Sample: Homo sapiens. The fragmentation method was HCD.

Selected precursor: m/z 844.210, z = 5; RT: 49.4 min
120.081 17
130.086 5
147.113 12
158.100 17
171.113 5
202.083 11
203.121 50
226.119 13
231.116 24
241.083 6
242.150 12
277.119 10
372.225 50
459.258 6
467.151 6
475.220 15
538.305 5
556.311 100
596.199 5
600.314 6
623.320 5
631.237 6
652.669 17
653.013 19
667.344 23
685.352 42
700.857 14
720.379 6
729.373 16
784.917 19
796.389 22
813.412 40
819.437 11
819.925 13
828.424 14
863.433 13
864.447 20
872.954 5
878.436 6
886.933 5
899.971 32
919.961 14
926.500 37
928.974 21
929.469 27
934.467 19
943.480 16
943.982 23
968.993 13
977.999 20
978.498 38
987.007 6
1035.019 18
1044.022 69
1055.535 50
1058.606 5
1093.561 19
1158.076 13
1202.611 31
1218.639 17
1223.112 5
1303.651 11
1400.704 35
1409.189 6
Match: MVPIAHAVLDQLHSSQASSNVEEGSNN(+0.98)PTFELQEPSPQK 0.40; else MVPIAHAVLDQLHSSQASSNVEEGSN(+0.98)NPTFELQEPSPQK 0.35; else MVPIAHAVLDQLHSSQASSNVEEGSNNPTFELQEPSPQK via the M+1 peak 0.20
From protein: Solute carrier family 13 member 2 (SLC13A2, Q13183)
Position in protein: 148-186
Fragment annotation, taking the likeliest candidate: y5 556.311; b20^2+ 1044.022; y9 1055.535; y3 372.225; a2 203.121; y6 685.352; y7 813.412; b19-NH3^2+ 978.498; y8 926.500; y12 1400.704; b17^2+ 899.971; y10 1202.611; b2 231.116; b18^2+ isotope 943.982; y6-H2O 667.344; y7-NH3 796.389; b19-H2O^2+ 977.999; b16^2+ 864.447; b21^2+ 1093.561; b18-H2O^2+ 934.467; b20-H2O^2+ 1035.019; Imm-F 120.081; b21^3+ 729.373; b18^2+ 943.480; int PTFE 475.220; y12^2+ 700.857; int PQ 226.119; b22^2+ 1158.076; int QL 242.150; y1 147.113; int SN 202.083; y11 1303.651; int FE 277.119; b19^2+ 987.007; b17^3+ 600.314; b7 720.379; y4 459.258; int AV 171.113; y1-NH3 130.086; y5-H2O 538.305